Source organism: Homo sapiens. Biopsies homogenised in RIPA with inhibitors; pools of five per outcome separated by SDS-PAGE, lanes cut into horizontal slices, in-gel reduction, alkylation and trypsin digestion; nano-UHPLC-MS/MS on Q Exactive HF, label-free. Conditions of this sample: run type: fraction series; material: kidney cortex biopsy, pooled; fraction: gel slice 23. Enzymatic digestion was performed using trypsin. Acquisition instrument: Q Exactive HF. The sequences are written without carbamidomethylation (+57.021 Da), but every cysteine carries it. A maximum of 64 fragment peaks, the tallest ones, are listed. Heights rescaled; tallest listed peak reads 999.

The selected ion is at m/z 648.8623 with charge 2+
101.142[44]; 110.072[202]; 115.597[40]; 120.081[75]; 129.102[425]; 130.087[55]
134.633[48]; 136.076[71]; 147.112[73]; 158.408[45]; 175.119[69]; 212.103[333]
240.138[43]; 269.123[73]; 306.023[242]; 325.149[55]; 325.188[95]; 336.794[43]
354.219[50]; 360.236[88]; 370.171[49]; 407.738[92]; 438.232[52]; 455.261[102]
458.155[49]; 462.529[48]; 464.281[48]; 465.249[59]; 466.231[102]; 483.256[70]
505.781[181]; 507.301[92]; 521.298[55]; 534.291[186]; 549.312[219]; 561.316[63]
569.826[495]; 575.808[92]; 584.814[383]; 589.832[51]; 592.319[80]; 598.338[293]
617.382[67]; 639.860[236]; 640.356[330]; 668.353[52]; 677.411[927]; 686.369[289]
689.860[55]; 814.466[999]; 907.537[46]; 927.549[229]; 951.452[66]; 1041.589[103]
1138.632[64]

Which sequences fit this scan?
TGPNLHGLFGRK
Confidence in the match: 99%
Close rivals: none close

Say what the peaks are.
y7 814.466; y6 677.411; y10^2 569.826; y1-18 129.102; internal-PN 212.103; precursor-17^2 640.356; y11^2 598.338; precursor-18^2 639.860; y8 927.549; H immonium 110.072; y9 1041.589; a5 455.261; b5-17 466.231; internal-PNL 325.188; b11^2 575.808; y4 507.301; y7^2 407.738; y3 360.236; F immonium 120.081; y1 147.112; internal-GPN 269.123; b5 483.256; y10 1138.632; y10-17^2 561.316; b5-18 465.249; y1-17 130.087; y9^2 521.298; y11-17^2 589.832; b4 370.171; y8^2 464.281

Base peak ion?
What appears at m/z 814.466 is y7, namely the last 7 residues (HGLFGRK), charge 1+.

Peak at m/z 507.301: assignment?
m/z 507.301: y4, the last 4 residues (FGRK), charge 1+.

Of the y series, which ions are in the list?
y1, y3, y4, y6, y7, y8, y9, y10 and y11.

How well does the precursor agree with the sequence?
That is an error of +0.1 ppm, since the calculated m/z is 648.8622.